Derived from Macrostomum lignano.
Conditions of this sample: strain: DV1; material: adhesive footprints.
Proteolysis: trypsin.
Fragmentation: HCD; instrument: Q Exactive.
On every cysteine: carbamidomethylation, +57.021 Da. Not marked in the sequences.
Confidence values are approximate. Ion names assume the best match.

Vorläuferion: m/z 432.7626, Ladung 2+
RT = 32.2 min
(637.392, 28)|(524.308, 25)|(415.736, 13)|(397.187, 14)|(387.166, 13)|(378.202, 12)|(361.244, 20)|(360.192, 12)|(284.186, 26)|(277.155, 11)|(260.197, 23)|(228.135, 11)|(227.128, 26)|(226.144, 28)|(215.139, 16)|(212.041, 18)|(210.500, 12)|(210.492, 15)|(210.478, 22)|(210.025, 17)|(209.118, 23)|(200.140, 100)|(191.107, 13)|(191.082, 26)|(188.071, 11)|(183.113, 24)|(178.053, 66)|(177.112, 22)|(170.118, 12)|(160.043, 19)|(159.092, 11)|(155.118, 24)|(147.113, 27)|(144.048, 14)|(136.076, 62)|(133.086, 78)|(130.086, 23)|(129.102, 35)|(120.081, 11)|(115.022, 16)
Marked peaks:
mz,ion
147.113,y(1)+
260.197,y(2)+
361.244,y(3)+
524.308,y(4)+
637.392,y(5)+
228.135,b(2)+
129.102,y(1)-H2O+
130.086,y(1)-NH3+
200.140,a(2)+
360.192,LYT-H2O internal
378.202,LYT internal
136.076,Y immonium
Potential peptides:
  NLLYTIK | almost certain
Modified residues: none | Theoretical neutral mass: 863.5117 Da | Precursor mass error: -1.2 ppm | Explained intensity: 39% | Bonds covered: 5 of 6 | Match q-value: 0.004 | Stretches of unproven order: N1-L2